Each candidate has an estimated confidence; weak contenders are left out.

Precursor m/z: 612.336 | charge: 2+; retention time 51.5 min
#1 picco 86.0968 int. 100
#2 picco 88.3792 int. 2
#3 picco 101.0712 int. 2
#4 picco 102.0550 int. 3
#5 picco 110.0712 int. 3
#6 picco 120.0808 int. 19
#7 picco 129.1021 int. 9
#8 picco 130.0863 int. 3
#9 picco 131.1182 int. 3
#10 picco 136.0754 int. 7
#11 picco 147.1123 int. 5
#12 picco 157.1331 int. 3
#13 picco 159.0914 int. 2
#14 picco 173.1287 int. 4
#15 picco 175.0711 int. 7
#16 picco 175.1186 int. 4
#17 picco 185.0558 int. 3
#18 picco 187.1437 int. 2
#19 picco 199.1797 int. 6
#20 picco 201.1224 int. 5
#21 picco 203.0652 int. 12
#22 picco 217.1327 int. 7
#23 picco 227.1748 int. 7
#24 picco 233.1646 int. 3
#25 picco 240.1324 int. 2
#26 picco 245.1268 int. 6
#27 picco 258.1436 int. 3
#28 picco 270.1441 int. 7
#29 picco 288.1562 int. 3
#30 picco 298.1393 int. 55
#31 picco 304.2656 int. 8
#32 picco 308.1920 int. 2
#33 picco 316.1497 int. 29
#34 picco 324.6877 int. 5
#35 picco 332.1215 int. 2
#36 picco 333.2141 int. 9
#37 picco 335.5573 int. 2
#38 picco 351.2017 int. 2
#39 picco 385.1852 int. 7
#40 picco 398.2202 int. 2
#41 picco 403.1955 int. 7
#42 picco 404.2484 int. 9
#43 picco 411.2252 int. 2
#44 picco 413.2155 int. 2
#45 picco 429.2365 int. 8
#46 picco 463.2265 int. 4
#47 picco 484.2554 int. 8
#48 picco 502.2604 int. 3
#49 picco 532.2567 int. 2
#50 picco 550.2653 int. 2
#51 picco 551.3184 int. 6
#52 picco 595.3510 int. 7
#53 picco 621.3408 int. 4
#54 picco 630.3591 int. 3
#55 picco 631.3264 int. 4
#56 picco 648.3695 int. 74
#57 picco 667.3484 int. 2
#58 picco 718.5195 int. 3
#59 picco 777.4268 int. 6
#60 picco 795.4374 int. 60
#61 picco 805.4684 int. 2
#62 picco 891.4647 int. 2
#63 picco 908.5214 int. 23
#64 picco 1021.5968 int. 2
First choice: DSLLFPFASVK, near certain, 99%
Modifications: none; Formula: C59H90N12O16; Share of listed intensity explained: 83%; Cleavages seen: 8 of 10; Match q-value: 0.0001; From protein: Putative eukaryotic initiation factor-2B, epsilon subunit (TGGT1_272640, S7WC97); Position in protein: 512-522; Organism: Toxoplasma gondii; Observed mass: 1222.657 Da; Residues whose order the peaks leave open: D1-S2, S9-V10
Peak assignments: 86.10 imm(L/I), 120.08 imm(F), 129.10 y1-H2O, 130.09 y1-NH3, 147.11 y1, 173.13 internal SL-CO, 175.07 a2, 185.06 b2-H2O, 199.18 internal LL-CO, 201.12 internal SL, 203.07 b2, 217.13 internal FP-CO, 227.17 internal LL, 240.13 internal ASV-H2O, 245.13 internal FP, 258.14 internal ASV, 288.16 a3, 298.14 b3-H2O, 316.15 b3, 324.69 y6(2+), 333.21 y3, 398.22 y7(2+), 403.20 internal PFAS, 404.25 y4, 411.23 b4-H2O, 429.24 b4, 502.26 internal PFASV, 551.32 y5, 630.36 y6-H2O, 648.37 y6, 777.43 y7-H2O, 795.44 y7, 891.46 b8, 908.52 y8, 1021.60 y9

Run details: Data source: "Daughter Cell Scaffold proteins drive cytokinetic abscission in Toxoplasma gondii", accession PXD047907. The sample is from Toxoplasma gondii GT1. The sample: material: tachyzoites. Proteolysis was carried out with trypsin. MS used: Q Exactive.